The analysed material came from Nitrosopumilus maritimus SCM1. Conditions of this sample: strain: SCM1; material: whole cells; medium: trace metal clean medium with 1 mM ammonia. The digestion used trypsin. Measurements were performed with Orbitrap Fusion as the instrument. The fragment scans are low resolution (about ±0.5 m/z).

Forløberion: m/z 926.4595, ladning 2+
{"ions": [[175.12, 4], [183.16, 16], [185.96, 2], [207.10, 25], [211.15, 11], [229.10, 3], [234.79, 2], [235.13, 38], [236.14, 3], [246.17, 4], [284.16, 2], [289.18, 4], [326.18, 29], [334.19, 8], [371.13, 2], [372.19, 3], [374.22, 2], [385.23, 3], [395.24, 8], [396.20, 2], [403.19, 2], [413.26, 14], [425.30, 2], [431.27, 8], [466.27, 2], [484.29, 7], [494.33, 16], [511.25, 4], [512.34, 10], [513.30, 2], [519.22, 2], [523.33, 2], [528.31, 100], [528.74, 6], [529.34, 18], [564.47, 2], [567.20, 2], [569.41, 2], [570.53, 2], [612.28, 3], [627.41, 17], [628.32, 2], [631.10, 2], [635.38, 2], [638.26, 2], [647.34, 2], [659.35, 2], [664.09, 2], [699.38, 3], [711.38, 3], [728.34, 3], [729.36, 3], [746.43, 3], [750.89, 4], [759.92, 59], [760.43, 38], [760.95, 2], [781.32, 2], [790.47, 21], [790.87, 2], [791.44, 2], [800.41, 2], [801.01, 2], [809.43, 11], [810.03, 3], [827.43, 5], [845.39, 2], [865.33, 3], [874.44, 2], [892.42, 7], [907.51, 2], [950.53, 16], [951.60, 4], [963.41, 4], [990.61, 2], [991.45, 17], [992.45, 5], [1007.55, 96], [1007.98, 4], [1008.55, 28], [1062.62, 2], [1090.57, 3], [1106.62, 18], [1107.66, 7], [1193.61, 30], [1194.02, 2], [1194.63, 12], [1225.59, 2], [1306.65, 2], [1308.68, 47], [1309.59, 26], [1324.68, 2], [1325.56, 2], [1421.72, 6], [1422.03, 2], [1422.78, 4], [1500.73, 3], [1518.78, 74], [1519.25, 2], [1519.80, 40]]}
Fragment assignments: 175.12 [y1 +R]; 246.17 [y2 +A]; 374.22 [y4 +GA]; 528.31 [y6 +PG]; 627.41 [y7 +V]; 790.47 [y8 +Y]; 950.53 [y9 +C[Carbamidomethyl]]; 1007.55 [y10 +G]; 1106.62 [y11 +V]; 1193.61 [y12 +S]; 1308.68 [y13 +D]; 1518.78 [y15 +PI]; 759.92 [y15++]; 809.43 [y16++ +V]; 235.13 [b2 +SF]; 334.19 [b3 +V]; 659.35 [b6 +PID]; 746.43 [b7 +S]; 1062.62 [b10 +VGC[Carbamidomethyl]]; 1225.59 [b11 +Y]; 1324.68 [b12 +V]; 229.10 [y2-NH3]; 511.25 [y6-NH3]; 1500.73 [y15-H2O]; 728.34 [b7-H2O]; 827.43 [b8-H2O]; 1306.65 [b12-H2O]; 207.10 [a2]; 413.26 [b4-H2O or y5-H2O]; 628.32 [y7 isotope]; 951.60 [y9 isotope]; 1107.66 [y11 isotope]; 1309.59 [y13 isotope]; 1325.56 [b12 isotope]
Candidate: SFVPIDSVGC[Carbamidomethyl]YVPGGAAR
Chance of being right: 99%
Theoretical neutral mass: 1850.8985 Da
Share of listed intensity explained: 62%
Protein: Histidinol dehydrogenase (Nmar_1558, A9A5X6)
Protein's organism: Nitrosopumilus maritimus
Measured neutral mass: 1850.904 Da
Residues whose order the peaks leave open: S1-F2, P4-I5, P13-G14, G15-A16